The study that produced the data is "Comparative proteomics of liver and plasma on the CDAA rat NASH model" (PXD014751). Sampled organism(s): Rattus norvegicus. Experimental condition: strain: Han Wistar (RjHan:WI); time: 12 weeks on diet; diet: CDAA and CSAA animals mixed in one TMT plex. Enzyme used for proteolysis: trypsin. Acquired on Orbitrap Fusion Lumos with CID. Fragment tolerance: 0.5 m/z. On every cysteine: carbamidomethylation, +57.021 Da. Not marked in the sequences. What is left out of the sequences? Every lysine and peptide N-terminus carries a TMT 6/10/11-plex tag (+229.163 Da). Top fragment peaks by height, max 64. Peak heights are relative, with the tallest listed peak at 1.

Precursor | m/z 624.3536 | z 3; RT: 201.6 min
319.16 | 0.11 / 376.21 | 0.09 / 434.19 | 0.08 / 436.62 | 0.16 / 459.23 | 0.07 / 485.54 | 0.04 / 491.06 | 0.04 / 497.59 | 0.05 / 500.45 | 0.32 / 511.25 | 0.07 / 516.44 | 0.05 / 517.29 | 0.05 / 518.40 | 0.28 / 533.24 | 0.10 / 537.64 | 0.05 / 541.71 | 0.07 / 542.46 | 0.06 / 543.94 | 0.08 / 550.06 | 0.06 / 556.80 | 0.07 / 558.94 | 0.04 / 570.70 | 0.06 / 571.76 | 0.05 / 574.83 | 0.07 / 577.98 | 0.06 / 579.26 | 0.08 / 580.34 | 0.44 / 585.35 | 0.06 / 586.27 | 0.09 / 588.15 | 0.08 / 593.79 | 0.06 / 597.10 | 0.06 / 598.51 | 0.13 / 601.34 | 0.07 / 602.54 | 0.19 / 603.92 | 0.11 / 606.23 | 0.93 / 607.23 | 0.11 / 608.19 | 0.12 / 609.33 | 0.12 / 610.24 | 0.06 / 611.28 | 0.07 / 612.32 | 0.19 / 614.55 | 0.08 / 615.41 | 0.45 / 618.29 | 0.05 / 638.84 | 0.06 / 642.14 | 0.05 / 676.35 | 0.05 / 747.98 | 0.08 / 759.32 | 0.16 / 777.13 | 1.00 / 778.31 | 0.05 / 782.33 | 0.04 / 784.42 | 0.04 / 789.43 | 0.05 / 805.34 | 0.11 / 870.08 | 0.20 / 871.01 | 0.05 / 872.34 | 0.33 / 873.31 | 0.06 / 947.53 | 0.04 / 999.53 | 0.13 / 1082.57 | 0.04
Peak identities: y3 +GEN 319.16; y4 +K 676.35; y5 +L 789.43; y7 +PI 999.53; y7++ 500.45; y8++ +L 556.80; b5 759.32; b6 +L 872.34; b6++ 436.62; b8 +PI 1082.57; b9++ +L 598.51; b10++ +K 777.13; b11++ +G 805.34; b12++ +E 870.08; b6 isotope 873.31
Leading candidate: DN[Deamidated]GELLPILKGEN
Reliability: 0.85
Mods: deamidation on N2; Error: -3.4 ppm; Intensity explained: 35%; Cleavages seen: 7 of 12; Protein: Glutaredoxin-3 (Glrx3, Q9JLZ1); Protein positions: 325-337; Organism: Rattus norvegicus; Precursor neutral mass: 1870.039 Da